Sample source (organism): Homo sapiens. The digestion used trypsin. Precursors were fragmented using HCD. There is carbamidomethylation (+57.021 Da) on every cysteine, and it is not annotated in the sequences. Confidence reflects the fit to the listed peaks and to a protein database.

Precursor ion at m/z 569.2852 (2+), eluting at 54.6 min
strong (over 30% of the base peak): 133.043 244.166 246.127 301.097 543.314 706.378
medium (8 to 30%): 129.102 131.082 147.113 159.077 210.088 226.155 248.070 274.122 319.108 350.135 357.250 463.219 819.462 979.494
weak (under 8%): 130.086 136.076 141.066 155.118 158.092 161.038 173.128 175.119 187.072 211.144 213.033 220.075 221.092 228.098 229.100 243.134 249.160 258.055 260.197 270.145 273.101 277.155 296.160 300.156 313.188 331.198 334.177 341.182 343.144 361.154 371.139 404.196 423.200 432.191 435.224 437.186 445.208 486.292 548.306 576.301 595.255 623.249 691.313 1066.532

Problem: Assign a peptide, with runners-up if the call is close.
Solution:
1. ASCLYGQ[Deamidated]LPK (confidence 0.99)

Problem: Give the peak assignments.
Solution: 147.113 -> y1; 244.166 -> y2; 357.250 -> y3; 486.292 -> y4; 543.314 -> y5; 706.378 -> y6; 819.462 -> y7; 979.494 -> y8; 1066.532 -> y9; 159.077 -> b2; 319.108 -> b3; 432.191 -> b4; 595.255 -> b5; 129.102 -> y1-H2O; 130.086 -> y1-NH3; 226.155 -> y2-H2O; 141.066 -> b2-H2O; 301.097 -> b3-H2O; 131.082 -> a2; 404.196 -> a4; 187.072 -> int. GQ[Deamidated]; 211.144 -> int. LP; 220.075 -> int. SC-CO; 221.092 -> int. YG; 243.134 -> int. Q[Deamidated]L; 246.127 -> int. CL-CO; 248.070 -> int. SC; 249.160 -> int. LY-CO; 274.122 -> int. CL; 277.155 -> int. LY; 300.156 -> int. GQ[Deamidated]L; 334.177 -> int. LYG; 343.144 -> int. SCL-H2O; 350.135 -> int. YGQ[Deamidated]; 361.154 -> int. SCL; 437.186 -> int. CLY; 463.219 -> int. LYGQ[Deamidated]; 133.043 -> Imm-C(cam); 136.076 -> Imm-Y

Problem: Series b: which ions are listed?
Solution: b2, b3, b4 and b5.